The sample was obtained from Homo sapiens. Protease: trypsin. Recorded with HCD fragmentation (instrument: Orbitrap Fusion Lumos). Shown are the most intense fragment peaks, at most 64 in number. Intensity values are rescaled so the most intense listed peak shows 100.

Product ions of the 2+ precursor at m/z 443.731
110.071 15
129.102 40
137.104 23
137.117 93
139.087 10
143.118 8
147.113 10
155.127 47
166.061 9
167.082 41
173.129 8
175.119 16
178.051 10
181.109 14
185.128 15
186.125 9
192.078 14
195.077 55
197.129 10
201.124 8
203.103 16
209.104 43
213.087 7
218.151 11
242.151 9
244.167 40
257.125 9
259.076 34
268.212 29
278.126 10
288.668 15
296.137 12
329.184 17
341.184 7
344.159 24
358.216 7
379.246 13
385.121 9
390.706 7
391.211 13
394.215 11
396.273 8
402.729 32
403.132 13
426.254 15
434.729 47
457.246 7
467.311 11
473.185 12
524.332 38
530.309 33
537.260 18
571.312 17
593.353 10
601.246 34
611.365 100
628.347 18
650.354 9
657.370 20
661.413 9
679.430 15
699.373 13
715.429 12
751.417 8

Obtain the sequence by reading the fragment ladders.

The precursor, m/z 443.731 with charge state 2+, has neutral mass 885.447 Da.

Series: y; read from: C-terminus; start: water plus a proton (19.018):
y1 155.127: +136.109 = K(+8.01)
y2 268.212: +113.085 = L/I
y3 396.273: +128.061 = Q
y4 467.311: +71.038 = A
y5 524.332: +57.021 = G
y6 611.365: +87.033 = S
Remainder from the last y ion to MH+: 275.09 = possibly M(+15.99) + Q (order not shown)

What the steps support is (275.09 Da)SGAQLK(+8.01); they leave the rest open. Any L could be I.

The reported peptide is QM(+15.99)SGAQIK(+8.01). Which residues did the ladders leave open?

275.09 Da is QM(+15.99), whose residues add up to 275.094.
Its calculated mass is 885.447 Da, and the precursor gives 885.447.

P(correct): 99%
Peak labels:
m/z 611.365: y6
m/z 137.117: y1-H2O
m/z 155.127: y1
m/z 434.729: precursor-H2O 2+
m/z 524.332: y5
m/z 601.246: b6-H2O
m/z 259.076: b2-NH3
m/z 268.212: y2
m/z 344.159: int SGAQ
m/z 379.246: y3-NH3
m/z 403.132: b4-NH3
m/z 473.185: b5-H2O
m/z 467.311: y4
m/z 593.353: y6-H2O
m/z 257.125: int GAQ
m/z 396.273: y3